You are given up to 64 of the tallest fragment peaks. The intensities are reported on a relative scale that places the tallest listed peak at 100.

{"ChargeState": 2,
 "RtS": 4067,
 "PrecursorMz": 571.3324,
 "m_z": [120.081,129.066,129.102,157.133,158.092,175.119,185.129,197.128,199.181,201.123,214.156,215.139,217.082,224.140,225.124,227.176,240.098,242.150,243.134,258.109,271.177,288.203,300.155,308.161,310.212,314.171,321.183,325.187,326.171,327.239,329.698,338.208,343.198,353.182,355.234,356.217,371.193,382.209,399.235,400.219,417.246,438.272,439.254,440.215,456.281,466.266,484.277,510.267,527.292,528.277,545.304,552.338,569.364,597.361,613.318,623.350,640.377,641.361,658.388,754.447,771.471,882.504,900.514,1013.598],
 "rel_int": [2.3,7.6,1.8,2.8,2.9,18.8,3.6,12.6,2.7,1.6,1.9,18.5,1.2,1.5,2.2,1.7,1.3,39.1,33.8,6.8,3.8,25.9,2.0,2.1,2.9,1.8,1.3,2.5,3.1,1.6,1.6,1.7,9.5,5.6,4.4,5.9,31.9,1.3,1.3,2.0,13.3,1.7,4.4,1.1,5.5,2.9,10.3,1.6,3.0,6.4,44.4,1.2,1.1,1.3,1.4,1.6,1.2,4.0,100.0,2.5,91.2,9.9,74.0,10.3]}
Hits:
1) GALEILQEIR (confidence 0.99)
Formula: C50H88N14O16
Error: -0.0 ppm
Matched intensity: 93%
Specificity: one end was not made by the enzyme
Residues the ladder does not order: G1-A2
Matched peaks:
m/z 175.119: y1 +R
m/z 288.203: y2 +I
m/z 417.246: y3 +E
m/z 545.304: y4 +Q
m/z 658.388: y5 +L
m/z 329.698: y5++
m/z 771.471: y6 +I
m/z 900.514: y7 +E
m/z 1013.598: y8 +L
m/z 129.066: b2 +GA
m/z 242.150: b3 +L
m/z 371.193: b4 +E
m/z 484.277: b5 +I
m/z 597.361: b6 +L
m/z 158.092: y1-NH3
m/z 271.177: y2-NH3
m/z 399.235: y3-H2O
m/z 400.219: y3-NH3
m/z 527.292: y4-H2O
m/z 528.277: y4-NH3
m/z 640.377: y5-H2O
m/z 641.361: y5-NH3
m/z 321.183: y5-NH3++
m/z 754.447: y6-NH3
m/z 882.504: y7-H2O
m/z 224.140: b3-H2O
m/z 353.182: b4-H2O
m/z 466.266: b5-H2O
m/z 214.156: a3
m/z 343.198: a4
m/z 456.281: a5
m/z 569.364: a6
m/z 157.133: int(AL-CO)
m/z 185.129: int(AL)
m/z 199.181: int(IL-CO)
m/z 215.139: int(LE-CO)
m/z 225.124: int(LE-H2O)
m/z 227.176: int(IL)
m/z 240.098: int(QE-H2O)
m/z 243.134: int(LE)
m/z 258.109: int(QE)
m/z 314.171: int(ALE)
m/z 338.208: int(LEI-H2O)
m/z 355.234: int(ILQ)
m/z 356.217: int(LEI)

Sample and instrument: Protein digestion was performed with trypsin. Spectra were acquired by HCD fragmentation; the instrument was Orbitrap Exploris 480.